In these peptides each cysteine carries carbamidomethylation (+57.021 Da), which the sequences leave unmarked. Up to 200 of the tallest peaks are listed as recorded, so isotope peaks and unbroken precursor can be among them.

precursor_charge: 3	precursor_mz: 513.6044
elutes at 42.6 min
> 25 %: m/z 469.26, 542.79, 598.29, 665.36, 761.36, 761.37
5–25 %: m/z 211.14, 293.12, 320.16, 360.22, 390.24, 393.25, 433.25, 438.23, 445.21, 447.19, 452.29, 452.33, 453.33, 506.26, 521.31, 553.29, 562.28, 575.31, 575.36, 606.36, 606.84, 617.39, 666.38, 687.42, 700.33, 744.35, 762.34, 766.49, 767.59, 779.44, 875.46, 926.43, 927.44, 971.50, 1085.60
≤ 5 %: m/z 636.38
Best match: YYKPLIYEFFR [99%]
Elemental formula: C79H107N15O17 | Theoretical neutral mass: 1537.7969 Da | Share of listed intensity explained: 31% | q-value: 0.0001 | Source protein: Endodeoxyribonuclease RusA (rusA, A0A0H3C8F8) | Location: 51-61 | Organism: Caulobacter vibrioides | Precursor neutral mass: 1537.791 Da
Fragment matches: y(3) (469.26), y(8) 2+ (542.79), y(4) (598.29), y(9) 2+ (606.84), b(5) (665.36), y(5) (761.36)

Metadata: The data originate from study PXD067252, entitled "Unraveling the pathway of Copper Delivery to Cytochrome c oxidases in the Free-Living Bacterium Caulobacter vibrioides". The sample material stems from Caulobacter vibrioides NA1000. Sample details: strain: NA1000; material: whole cells. Digestion protease: trypsin. The data come from timsTOF Pro.